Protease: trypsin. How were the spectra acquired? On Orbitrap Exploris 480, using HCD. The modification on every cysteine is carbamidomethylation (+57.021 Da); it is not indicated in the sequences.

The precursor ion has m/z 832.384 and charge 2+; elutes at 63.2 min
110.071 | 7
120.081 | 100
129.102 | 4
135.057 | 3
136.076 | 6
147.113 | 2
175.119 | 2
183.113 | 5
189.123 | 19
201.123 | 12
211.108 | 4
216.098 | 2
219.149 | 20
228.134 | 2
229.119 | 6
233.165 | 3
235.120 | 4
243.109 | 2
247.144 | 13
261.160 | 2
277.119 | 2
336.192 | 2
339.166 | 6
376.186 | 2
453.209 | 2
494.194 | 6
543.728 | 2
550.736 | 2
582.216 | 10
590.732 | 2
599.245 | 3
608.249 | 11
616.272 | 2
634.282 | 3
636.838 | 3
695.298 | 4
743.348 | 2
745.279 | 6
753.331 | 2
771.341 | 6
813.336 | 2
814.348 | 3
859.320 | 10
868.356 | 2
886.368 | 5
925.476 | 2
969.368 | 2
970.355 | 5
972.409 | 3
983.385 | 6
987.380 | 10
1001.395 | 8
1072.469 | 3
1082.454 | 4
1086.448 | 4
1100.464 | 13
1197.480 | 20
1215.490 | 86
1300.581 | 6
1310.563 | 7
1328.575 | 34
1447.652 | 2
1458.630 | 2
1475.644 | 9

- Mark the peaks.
  y2 +VA 189.123 | y3 +F 336.192 | b2 +EV 229.119 | b5 +QNY 634.282 | b6 +H 771.341 | b7 +D 886.368 | b8 +D 1001.395 | b9 +V 1100.464 | b9++ 550.736 | b10 +D 1215.490 | b10++ 608.249 | b11 +I 1328.575 | b12 +F 1475.644 | b2-H2O 211.108 | b3-H2O 339.166 | b4-H2O 453.209 | b5-H2O 616.272 | b6-H2O 753.331 | b7-H2O 868.356 | b8-H2O 983.385 | b9-H2O 1082.454 | b10-H2O 1197.480 | b10-H2O++ 599.245 | b11-H2O 1310.563 | b12-NH3 1458.630 | a2 201.123 | a6 743.348 | a9 1072.469 | a11 1300.581 | a12 1447.652 | int(FV-CO) 219.149 | int(VQ) 228.134 | int(IF-CO) 233.165 | int(QN) 243.109 | int(FV) 247.144 | int(IF) 261.160 | int(DIF) 376.186 | H immonium 110.071 | F immonium 120.081 | Y immonium 136.076

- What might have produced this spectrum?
  EVQNYHDDVDIFVA (0.99)

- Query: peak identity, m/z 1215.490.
  The signal at m/z 1215.490 is annotated b10: the first 10 residues (EVQNYHDDVD), charge 1+.

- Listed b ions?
  b2, b5, b6, b7, b8, b9, b10, b11 and b12.

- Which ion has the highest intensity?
  It is F immonium at m/z 120.081: the immonium ion of phenylalanine.

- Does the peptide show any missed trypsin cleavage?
  None.